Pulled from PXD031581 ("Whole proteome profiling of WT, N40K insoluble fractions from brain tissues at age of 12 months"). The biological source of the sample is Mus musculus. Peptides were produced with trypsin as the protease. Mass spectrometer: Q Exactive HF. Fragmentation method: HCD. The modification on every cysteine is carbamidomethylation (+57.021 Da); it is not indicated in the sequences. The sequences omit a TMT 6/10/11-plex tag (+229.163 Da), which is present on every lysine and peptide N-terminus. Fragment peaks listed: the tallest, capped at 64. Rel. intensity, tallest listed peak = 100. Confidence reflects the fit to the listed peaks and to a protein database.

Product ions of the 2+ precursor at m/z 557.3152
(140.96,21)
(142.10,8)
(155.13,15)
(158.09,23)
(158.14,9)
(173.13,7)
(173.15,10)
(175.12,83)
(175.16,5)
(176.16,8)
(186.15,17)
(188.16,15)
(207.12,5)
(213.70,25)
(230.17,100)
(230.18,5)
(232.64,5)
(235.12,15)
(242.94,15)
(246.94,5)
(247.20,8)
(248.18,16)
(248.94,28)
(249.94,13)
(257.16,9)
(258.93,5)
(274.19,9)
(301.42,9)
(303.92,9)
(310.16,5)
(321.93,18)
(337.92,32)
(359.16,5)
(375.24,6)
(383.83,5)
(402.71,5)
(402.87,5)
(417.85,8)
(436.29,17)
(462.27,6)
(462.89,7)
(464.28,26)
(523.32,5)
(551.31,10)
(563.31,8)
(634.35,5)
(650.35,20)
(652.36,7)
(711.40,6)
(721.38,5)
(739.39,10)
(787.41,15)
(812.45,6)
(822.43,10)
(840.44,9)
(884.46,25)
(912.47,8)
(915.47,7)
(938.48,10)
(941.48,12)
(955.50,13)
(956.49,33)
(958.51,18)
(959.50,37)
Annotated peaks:
- y1-NH3, 158.09
- y1, 175.12
- intact tag, 230.17
- y2-NH3, 257.16
- y2, 274.19
- y3, 375.24
- a2, 436.29
- y4, 462.27
- b2, 464.28
- a3, 523.32
- b3, 551.31
- y5, 563.31
- b4-H2O, 634.35
- y6, 650.35
- b4, 652.36
- a5, 711.40
- b5-H2O, 721.38
- b5, 739.39
- y7, 787.41
- a6, 812.45
- b6-H2O, 822.43
- b6, 840.44
Match: PHSTSTVR
Confidence: almost certain, 99%
Modified residues: only the fixed ones
Monoisotopic mass: 1112.6141 Da
Share of listed intensity explained: 43%
Backbone bonds with an ion: 7 of 7
Observed mass: 1112.616 Da
Residues whose order the peaks leave open: none